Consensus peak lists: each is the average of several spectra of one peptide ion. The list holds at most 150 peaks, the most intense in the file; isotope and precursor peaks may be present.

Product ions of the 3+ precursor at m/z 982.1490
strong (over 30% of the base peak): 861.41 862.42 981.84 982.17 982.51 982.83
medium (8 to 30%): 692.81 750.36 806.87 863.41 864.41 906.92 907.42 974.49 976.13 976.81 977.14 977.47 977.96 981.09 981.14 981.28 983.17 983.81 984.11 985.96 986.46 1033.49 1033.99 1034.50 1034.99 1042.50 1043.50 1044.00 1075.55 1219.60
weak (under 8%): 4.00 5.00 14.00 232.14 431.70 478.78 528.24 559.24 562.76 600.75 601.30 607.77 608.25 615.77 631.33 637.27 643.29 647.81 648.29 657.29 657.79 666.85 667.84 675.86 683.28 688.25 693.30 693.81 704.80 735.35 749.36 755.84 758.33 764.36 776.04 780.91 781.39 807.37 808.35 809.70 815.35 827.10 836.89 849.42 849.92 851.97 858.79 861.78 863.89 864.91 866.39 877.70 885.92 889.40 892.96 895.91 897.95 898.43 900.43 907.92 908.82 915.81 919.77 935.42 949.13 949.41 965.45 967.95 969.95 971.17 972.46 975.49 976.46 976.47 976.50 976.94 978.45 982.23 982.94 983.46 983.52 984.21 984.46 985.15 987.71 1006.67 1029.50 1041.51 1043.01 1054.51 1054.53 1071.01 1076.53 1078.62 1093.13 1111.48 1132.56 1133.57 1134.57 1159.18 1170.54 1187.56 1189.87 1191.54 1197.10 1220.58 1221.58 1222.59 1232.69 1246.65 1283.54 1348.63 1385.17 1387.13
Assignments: 232.14: y2 +GR | 764.36: y7 | 861.41: y8 +P | 974.49: y9 +L | 1075.55: y10 +T | 1132.56: y11 +G | 1219.60: y12 +S | 666.85: y13²⁺ +I | 780.91: y15²⁺ +LD | 1054.51: b9 | 607.77: b10²⁺ +C[+57.0215] | 657.29: b11²⁺ +V | 692.81: b12²⁺ +A | 749.36: b13²⁺ +L | 806.87: b14²⁺ +D | 863.41: b15²⁺ +I | 906.92: b16²⁺ +S | 935.42: b17²⁺ +G | 985.96: b18²⁺ +T | 1042.50: b19²⁺ +L | 601.30: y12-H2O²⁺ | 648.29: b11-H2O²⁺ | 898.43: b16-NH3²⁺ | 976.94: b18-H2O²⁺ | 977.47: b18-NH3²⁺ | 1033.49: b19-H2O²⁺ | 1191.54: b22-NH3²⁺ | 1348.63: b25-NH3²⁺ | 976.13: prec-H2O³⁺ | 657.79: b11²⁺+i | 693.30: b12²⁺+i | 807.37: b14²⁺+i | 862.42: y8+i | 907.42: b16²⁺+i | 907.92: b16²⁺+2i | 975.49: y9+i | 976.46: prec-H2O³⁺+i | 976.47: prec-H2O³⁺+i | 976.81: prec-H2O³⁺+2i | 977.14: prec-H2O³⁺+3i | 977.96: b18-NH3²⁺+i | 986.46: b18²⁺+i | 1033.99: b19-H2O²⁺+i | 1034.50: b19-H2O²⁺+2i | 1034.99: b19-H2O²⁺+3i | 1043.01: b19²⁺+i | 1043.50: b19²⁺+2i | 1044.00: b19²⁺+3i
Peptide: LLC[+57.0215]DHSSQLC[+57.0215]VALDISGTLPSMNSLGR [confident]
PTMs: carbamidomethylation on C3 and carbamidomethylation on C10
Elemental formula: C122H206N36O42S3
Calculated mass: 2943.4252 Da
Residues the ladder does not order: L1-L9, S21-L25, G26-R27

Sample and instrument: The sample comes from Zea mays. The experiment used CID for fragmentation.